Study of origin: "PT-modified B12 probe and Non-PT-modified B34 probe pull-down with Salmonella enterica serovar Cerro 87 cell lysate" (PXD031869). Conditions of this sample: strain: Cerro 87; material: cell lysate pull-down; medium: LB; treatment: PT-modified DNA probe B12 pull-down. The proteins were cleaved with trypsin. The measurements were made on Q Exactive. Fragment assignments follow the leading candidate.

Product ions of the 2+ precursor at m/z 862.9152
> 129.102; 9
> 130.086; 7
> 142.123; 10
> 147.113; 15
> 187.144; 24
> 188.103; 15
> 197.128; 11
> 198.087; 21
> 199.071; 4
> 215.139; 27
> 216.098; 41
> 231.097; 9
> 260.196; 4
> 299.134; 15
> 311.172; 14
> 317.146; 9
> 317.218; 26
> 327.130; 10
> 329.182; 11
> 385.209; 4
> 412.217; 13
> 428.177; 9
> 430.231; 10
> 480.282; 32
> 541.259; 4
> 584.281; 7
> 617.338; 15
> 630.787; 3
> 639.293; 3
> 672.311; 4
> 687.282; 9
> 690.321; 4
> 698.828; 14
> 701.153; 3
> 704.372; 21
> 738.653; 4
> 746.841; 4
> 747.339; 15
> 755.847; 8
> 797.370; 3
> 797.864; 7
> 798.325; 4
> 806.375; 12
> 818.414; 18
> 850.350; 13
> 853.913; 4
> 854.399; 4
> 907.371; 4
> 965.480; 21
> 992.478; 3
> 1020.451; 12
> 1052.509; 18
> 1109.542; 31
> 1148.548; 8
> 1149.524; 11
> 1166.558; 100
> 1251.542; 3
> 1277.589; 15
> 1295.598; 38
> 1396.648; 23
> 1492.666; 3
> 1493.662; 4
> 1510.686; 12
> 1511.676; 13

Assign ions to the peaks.
147.113 [y1], 260.196 [y2], 317.218 [y3], 480.282 [y4], 617.338 [y5], 704.372 [y6], 818.414 [y7], 965.480 [y8], 1052.509 [y9], 1109.542 [y10], 1166.558 [y11], 1295.598 [y12], 1396.648 [y13], 698.828 [y13²⁺], 1510.686 [y14], 755.847 [y14²⁺], 806.375 [y15²⁺], 215.139 [b2], 329.182 [b3], 430.231 [b4], 129.102 [y1-H2O], 130.086 [y1-NH3], 1148.548 [y11-H2O], 1149.524 [y11-NH3], 1277.589 [y12-H2O], 639.293 [y12-H2O²⁺], 690.321 [y13-NH3²⁺], 1492.666 [y14-H2O], 1493.662 [y14-NH3], 746.841 [y14-H2O²⁺], 747.339 [y14-NH3²⁺], 797.370 [y15-H2O²⁺], 797.864 [y15-NH3²⁺], 197.128 [b2-H2O], 311.172 [b3-H2O], 412.217 [b4-H2O], 541.259 [b5-H2O], 187.144 [a2], 853.913 [p-H2O²⁺], 854.399 [p-NH3²⁺], 188.103 [TN-CO internal], 198.087 [TN-H2O internal], 216.098 [TN internal], 231.097 [TE internal], 299.134 [TNT-H2O internal], 317.146 [TNT internal]

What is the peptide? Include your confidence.
1. ITNTEGGSFNSHYGIK: almost certain

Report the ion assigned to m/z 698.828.
The ion y13²⁺ gives the peak at m/z 698.828; it corresponds to the last 13 residues (TEGGSFNSHYGIK), charge 2+.

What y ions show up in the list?
y1, y2, y3, y4, y5, y6, y7, y8, y9, y10, y11, y12, y13, y14 and y15.

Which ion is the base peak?
Peak at m/z 1166.558, assigned y11: the last 11 residues (GGSFNSHYGIK), charge 1+.

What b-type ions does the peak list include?
b2, b3 and b4.